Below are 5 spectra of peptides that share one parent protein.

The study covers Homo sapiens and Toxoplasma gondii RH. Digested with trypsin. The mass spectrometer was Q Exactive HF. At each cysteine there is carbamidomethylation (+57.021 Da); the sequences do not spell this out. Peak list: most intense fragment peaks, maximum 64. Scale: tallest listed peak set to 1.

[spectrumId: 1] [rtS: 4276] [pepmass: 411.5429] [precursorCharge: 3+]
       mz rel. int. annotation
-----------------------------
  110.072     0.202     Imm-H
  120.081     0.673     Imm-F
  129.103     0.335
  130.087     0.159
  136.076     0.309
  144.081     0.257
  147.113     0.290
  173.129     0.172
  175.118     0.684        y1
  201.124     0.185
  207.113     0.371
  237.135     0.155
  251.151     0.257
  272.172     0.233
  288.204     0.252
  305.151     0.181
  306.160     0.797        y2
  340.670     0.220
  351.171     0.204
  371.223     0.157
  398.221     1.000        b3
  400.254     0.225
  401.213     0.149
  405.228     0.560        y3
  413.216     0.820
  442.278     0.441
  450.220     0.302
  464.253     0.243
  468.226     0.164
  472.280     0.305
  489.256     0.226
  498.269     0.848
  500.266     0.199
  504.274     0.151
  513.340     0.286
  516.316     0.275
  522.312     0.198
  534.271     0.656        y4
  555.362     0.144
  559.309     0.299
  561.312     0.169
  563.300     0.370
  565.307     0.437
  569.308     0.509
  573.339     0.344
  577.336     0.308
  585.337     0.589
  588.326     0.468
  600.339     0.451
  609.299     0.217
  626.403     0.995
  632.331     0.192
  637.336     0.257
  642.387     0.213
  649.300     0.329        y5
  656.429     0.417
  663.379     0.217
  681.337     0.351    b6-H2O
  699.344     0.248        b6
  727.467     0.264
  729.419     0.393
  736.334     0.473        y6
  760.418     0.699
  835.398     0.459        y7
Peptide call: FLHVSDEVMR
Conf.: secure
Competing matches: none in contention

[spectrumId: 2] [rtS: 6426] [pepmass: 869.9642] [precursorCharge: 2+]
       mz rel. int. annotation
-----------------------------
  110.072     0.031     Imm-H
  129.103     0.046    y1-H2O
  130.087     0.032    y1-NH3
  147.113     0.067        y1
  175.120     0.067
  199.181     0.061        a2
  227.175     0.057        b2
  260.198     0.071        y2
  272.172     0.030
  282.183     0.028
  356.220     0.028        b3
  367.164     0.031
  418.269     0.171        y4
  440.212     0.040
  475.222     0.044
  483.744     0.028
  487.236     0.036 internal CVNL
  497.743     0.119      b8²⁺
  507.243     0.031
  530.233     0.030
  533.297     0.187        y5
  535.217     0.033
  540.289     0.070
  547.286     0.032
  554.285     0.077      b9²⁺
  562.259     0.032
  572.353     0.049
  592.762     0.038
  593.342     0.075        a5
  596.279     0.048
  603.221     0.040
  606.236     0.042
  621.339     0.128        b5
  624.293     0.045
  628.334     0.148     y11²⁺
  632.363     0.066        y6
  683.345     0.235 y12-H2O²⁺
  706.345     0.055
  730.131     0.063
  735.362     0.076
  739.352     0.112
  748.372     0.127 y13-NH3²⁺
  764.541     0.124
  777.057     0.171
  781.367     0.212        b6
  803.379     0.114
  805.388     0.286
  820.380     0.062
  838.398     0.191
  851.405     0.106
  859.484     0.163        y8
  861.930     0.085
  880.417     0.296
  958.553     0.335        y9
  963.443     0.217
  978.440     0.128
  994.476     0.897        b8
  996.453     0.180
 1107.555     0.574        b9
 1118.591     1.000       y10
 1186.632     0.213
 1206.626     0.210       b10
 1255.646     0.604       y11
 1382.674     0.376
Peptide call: LLEQHCVNLVDSALK
Conf.: secure
Competing matches: none in contention

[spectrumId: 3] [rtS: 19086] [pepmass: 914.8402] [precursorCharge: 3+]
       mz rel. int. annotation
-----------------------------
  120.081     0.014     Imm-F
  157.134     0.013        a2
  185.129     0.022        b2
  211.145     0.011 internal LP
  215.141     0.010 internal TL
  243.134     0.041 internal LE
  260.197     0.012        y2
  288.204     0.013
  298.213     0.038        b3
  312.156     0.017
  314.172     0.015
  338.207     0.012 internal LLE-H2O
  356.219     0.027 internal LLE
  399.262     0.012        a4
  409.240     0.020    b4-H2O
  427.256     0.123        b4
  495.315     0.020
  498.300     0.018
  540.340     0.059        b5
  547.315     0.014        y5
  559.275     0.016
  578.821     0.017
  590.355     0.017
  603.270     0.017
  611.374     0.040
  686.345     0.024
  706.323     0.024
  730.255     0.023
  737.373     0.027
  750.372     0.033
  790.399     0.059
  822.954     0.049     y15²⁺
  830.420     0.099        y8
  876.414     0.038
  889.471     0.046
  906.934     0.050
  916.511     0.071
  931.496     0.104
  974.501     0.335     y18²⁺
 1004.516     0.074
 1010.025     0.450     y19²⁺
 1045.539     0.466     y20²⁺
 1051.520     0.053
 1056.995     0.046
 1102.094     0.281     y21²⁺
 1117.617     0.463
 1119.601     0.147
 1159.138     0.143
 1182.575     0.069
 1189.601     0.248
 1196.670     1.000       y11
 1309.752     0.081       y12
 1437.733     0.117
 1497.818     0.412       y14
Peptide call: ALLEILAASSEFSTLPLRPGEEGTLK
Conf.: secure
Competing matches: none in contention

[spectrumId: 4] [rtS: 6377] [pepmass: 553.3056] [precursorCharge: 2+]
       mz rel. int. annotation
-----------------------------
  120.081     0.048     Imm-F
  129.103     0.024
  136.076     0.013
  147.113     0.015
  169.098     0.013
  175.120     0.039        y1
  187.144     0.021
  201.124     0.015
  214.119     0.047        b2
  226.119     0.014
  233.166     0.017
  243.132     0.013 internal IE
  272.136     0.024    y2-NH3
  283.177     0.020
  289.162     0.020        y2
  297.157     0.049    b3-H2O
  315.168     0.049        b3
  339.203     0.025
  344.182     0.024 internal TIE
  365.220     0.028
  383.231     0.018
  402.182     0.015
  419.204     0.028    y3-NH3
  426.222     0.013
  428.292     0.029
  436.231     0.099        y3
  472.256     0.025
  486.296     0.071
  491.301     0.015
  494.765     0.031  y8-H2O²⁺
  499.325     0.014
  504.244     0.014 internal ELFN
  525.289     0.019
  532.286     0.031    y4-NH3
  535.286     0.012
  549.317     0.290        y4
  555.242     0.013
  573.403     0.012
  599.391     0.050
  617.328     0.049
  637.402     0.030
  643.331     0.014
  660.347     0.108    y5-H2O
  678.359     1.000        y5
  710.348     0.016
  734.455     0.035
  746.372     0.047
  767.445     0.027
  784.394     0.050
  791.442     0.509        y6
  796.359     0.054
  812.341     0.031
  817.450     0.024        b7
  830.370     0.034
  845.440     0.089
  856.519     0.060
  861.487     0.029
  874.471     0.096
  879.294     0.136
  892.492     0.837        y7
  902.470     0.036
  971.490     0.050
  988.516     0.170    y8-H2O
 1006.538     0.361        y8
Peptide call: VNTIELFNR
Conf.: secure
Competing matches: none in contention

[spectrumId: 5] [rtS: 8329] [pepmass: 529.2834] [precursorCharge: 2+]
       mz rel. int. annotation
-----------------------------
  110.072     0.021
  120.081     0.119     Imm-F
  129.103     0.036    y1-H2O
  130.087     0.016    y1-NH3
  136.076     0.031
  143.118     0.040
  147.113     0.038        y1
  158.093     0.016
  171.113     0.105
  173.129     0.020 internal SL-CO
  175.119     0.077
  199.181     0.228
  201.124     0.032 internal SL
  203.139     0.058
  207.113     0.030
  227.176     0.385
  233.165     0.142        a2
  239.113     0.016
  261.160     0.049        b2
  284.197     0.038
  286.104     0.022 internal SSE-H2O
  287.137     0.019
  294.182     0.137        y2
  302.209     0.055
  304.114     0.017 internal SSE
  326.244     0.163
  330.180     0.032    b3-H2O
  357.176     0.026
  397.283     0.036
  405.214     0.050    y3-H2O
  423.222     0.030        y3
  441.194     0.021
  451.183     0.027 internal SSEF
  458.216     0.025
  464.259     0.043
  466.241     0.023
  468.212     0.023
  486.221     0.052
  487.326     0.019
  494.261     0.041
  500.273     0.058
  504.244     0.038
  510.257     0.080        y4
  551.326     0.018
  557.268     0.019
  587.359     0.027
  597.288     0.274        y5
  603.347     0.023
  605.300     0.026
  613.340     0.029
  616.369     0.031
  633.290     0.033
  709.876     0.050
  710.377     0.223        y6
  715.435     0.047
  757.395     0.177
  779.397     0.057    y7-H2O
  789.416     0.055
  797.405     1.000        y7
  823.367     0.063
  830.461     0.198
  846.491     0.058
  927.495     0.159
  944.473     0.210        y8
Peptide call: LFSLSSEFK
Conf.: secure
Competing matches: none in contention

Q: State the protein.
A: Putative activating signal cointegrator 1 complex subunit 3 family 1 ASCC3L1 (BN1205_063760, A0A125YK31, Toxoplasma gondii).